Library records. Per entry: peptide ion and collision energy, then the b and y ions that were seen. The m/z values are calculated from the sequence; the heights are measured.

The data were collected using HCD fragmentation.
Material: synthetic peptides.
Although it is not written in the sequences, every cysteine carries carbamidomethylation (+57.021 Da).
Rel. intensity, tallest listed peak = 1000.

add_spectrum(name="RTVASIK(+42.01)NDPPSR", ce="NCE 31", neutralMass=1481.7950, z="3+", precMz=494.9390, msms=[(175.119,30,"y1+"),(228.632,100,"y4++"),(357.224,30,"b3+"),(359.204,120,"y3+"),(399.745,10,"b7++"),(428.262,50,"b4+"),(456.257,1000,"y4+"),(514.280,20,"b9++"),(515.294,210,"b5+"),(571.283,50,"y5+"),(628.378,220,"b6+"),(685.326,160,"y6+"),(798.483,80,"b7+"),(855.432,60,"y7+"),(912.526,30,"b8+"),(1027.553,40,"b9+")])

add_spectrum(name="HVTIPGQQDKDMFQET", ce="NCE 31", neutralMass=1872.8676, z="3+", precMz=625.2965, msms=[(120.066,690,"y1+"),(237.135,700,"b2+"),(249.108,120,"y2+"),(274.663,30,"b5++"),(303.174,60,"b6++"),(338.182,290,"b3+"),(377.167,30,"y3+"),(451.266,1000,"b4+"),(605.341,130,"b6+"),(610.307,400,"b11++"),(675.827,500,"b12++"),(733.399,140,"b7+"),(749.361,150,"b13++"),(813.391,90,"b14++"),(861.458,90,"b8+"),(976.485,90,"b9+"),(1013.424,50,"y8+")])

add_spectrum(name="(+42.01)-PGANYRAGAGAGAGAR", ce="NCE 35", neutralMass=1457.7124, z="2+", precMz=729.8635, msms=[(175.119,470,"y1+"),(197.092,1000,"b2+"),(246.156,30,"y2+"),(268.129,590,"b3+"),(303.178,50,"y3+"),(374.215,30,"y4+"),(382.172,200,"b4+"),(415.201,20,"b8++"),(431.236,90,"y5+"),(450.720,10,"b9++"),(457.749,30,"y11++"),(479.230,50,"b10++"),(502.273,60,"y6+"),(514.749,40,"b11++"),(539.281,110,"y12++"),(543.260,40,"b12++"),(545.235,140,"b5+"),(559.295,170,"y7+"),(578.778,30,"b13++"),(596.302,40,"y13++"),(630.332,110,"y8+"),(631.821,30,"y14++"),(642.808,10,"b15++"),(660.332,30,"y15++"),(687.353,450,"y9+"),(701.337,130,"b6+"),(758.390,680,"y10+"),(772.374,30,"b7+"),(829.395,40,"b8+"),(900.432,50,"b9+"),(957.454,100,"b10+"),(1028.491,100,"b11+"),(1085.512,140,"b12+"),(1156.549,110,"b13+"),(1213.571,100,"b14+"),(1284.608,130,"b15+")])

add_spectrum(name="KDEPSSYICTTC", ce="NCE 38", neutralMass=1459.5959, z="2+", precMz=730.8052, msms=[(179.048,1000,"y1+"),(244.129,80,"b2+"),(280.096,500,"y2+"),(373.172,120,"b3+"),(381.144,30,"y3+"),(541.174,20,"y4+"),(557.257,20,"b5+"),(644.289,80,"b6+"),(807.352,180,"b7+"),(920.436,70,"b8+"),(1080.467,10,"b9+")])

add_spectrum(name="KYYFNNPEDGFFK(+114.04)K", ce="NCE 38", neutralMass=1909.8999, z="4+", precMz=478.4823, msms=[(147.113,719,"y1+"),(292.166,211,"b2+"),(361.182,105,"y8+++"),(389.251,1000,"y2+"),(437.211,474,"y10+++"),(455.229,948,"b3+"),(536.319,807,"y3+"),(541.269,368,"y8++"),(602.297,614,"b4+"),(683.388,281,"y4+"),(716.340,316,"b5+"),(740.409,333,"y5+"),(830.383,140,"b6+"),(855.436,474,"y6+"),(984.479,263,"y7+"),(1081.531,70,"y8+")])

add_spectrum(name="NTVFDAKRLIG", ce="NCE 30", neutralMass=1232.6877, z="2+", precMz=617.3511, msms=[(189.123,20,"y2+"),(216.098,580,"b2+"),(315.166,230,"b3+"),(329.224,30,"y6++"),(386.737,40,"y7++"),(458.309,120,"y4+"),(460.272,240,"y8++"),(462.235,30,"b4+"),(466.751,40,"b8++"),(509.806,420,"y9++"),(523.293,80,"b9++"),(560.330,200,"y10++"),(579.835,90,"b10++"),(586.404,90,"y5+"),(657.441,290,"y6+"),(772.468,390,"y7+"),(919.536,1000,"y8+"),(932.495,20,"b8+"),(1018.604,320,"y9+"),(1045.579,10,"b9+")])

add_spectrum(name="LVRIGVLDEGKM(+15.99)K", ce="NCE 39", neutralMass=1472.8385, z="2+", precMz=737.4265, msms=[(147.113,180,"y1+"),(213.160,100,"b2+"),(294.148,350,"y2+"),(369.261,210,"b3+"),(422.243,30,"y3+"),(479.265,30,"y4+"),(482.345,40,"b4+"),(539.366,40,"b5+"),(590.856,30,"b11++"),(608.307,40,"y5+"),(638.435,180,"b6+"),(751.519,130,"b7+"),(866.546,1000,"b8+"),(995.588,320,"b9+"),(1052.610,330,"b10+"),(1180.705,500,"b11+")])

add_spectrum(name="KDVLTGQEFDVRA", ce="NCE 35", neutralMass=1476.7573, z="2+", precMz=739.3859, msms=[(244.129,290,"b2+"),(246.156,60,"y2+"),(343.198,180,"b3+"),(345.224,1000,"y3+"),(456.282,90,"b4+"),(460.251,60,"y4+"),(607.320,80,"y5+"),(736.362,60,"y6+"),(864.421,70,"y7+"),(921.442,400,"y8+"),(1022.490,570,"y9+"),(1135.574,300,"y10+"),(1234.643,140,"y11+"),(1349.670,150,"y12+")])